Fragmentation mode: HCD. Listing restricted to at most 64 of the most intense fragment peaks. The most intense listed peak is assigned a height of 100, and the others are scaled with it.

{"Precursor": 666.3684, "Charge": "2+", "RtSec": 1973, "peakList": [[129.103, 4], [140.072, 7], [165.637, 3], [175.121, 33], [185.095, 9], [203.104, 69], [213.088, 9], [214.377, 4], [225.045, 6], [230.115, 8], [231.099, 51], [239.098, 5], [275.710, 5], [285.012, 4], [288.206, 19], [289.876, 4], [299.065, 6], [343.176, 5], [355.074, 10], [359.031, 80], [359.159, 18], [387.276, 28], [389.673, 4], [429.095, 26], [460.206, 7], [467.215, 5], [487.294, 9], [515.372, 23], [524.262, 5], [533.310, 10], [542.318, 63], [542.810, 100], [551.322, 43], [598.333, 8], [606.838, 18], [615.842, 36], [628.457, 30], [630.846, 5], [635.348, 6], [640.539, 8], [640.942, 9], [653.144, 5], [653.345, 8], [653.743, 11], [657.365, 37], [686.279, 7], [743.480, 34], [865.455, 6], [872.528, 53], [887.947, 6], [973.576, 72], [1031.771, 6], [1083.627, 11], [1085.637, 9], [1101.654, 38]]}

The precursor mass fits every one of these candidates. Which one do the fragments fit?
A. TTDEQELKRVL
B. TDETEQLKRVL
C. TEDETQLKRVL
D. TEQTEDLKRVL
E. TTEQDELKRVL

Candidate D. Matched b and y ion counts: 5 for A, 4 for B, 6 for C, 12 for D and 7 for E.

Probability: 0.99
Fragment matches: [(203.104, "a2"), (213.088, "b2-18"), (230.115, "int QT"), (231.099, "b2"), (359.159, "b3"), (387.276, "y3"), (460.206, "b4"), (487.294, "y8(2+)"), (515.372, "y4"), (542.318, "y9-18(2+)"), (542.810, "y9-17(2+)"), (551.322, "y9(2+)"), (606.838, "y10-18(2+)"), (615.842, "y10(2+)"), (628.457, "y5"), (657.365, "prec-18(2+)"), (743.480, "y6"), (872.528, "y7"), (973.576, "y8"), (1083.627, "y9-18")]